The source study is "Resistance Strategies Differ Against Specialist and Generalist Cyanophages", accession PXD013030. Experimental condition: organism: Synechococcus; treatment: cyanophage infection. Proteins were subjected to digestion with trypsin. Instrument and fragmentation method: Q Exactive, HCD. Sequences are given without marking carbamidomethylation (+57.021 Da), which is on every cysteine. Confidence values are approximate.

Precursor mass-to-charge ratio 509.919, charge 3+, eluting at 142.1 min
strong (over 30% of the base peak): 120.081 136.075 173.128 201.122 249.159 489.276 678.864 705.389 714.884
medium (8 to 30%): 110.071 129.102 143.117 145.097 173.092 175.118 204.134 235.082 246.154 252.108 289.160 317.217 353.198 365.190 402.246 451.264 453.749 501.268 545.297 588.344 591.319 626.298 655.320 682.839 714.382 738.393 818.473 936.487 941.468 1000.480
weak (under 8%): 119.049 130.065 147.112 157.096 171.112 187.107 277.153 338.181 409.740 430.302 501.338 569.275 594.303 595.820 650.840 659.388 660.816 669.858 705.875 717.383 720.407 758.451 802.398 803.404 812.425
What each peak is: 110.071 [Imm-H]; 120.081 [Imm-F]; 136.075 [Imm-Y]; 175.118 [y1]; 249.159 [a2]; 277.153 [b2]; 338.181 [y2]; 365.190 [internal-LNH]; 451.264 [y3]; 569.275 [y9²⁺]; 591.319 [y5-CH4SO]; 626.298 [y10²⁺]; 650.840 [y11-CH4SO²⁺]; 655.320 [y5]; 682.839 [y11²⁺]; 738.393 [y6-CH4SO]; 936.487 [y8-CH4SO]; 1000.480 [y8]
Assignment: YLNHPTFGM(+15.99)LYR, near certain
Molecular formula: C71H102N18O18S; Calculated monoisotopic mass: 1526.7340 Da; Share of listed intensity explained: 35%; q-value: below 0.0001; Neutral mass: 1526.735 Da; Order not fixed by the main ion series: P5-F7, G8-M9